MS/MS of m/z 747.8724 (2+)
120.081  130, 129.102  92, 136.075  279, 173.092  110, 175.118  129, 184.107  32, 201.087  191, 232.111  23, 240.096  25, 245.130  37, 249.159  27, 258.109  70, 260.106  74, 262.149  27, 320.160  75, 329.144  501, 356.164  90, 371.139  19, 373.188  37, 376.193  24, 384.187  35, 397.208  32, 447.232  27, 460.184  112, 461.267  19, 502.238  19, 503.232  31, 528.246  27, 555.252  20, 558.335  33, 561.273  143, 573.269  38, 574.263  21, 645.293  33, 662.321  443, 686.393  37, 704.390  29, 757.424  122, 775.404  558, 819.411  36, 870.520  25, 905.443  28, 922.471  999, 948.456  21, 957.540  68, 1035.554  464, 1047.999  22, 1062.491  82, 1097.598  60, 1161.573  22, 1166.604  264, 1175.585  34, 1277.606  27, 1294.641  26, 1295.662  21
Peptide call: AEQMLFITNANSR - 0.99
Calculated monoisotopic mass: 1493.7297 Da | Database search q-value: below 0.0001 | Protein match: ATP-dependent DNA helicase (pcrA, A0AAX1K3J8) | Residues: 609-621 | Protein's organism: Streptococcus mutans | Observed mass: 1493.730 Da | Residues the ladder does not order: A1-E2
Assigned peaks: 922.471 y8 | 775.404 y7 | 329.144 b3 | 1035.554 y9 | 662.321 y6 | 1166.604 y10 | 201.087 b2 | 561.273 y5 | 120.081 F immonium | 175.118 y1 | 460.184 b4 | 173.092 a2 | 260.106 QM internal | 258.109 EQ internal | 573.269 b5 | 373.188 QML internal | 245.130 ML internal | 645.293 y6-NH3 | 905.443 y8-NH3 | 262.149 y2 | 447.232 y4 | 240.096 EQ-H2O internal | 376.193 y3 | 232.111 QM-CO internal | 555.252 b5-H2O
Looks chimeric with: FGQGM(ox)SLAQALQAR (2+), giving 558.335 y5 | 686.393 y6 | 757.424 y7 | 957.540 y9

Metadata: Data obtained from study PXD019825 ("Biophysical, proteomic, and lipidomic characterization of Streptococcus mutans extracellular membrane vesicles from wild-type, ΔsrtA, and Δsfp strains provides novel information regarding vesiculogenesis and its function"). The sample is from Streptococcus mutans serotype C. The sample: material: cytoplasmic membrane; medium: Terleckyj defined medium; genotype: srtA deletion. Proteolytic enzyme: trypsin. Instrument used: Q Exactive HF.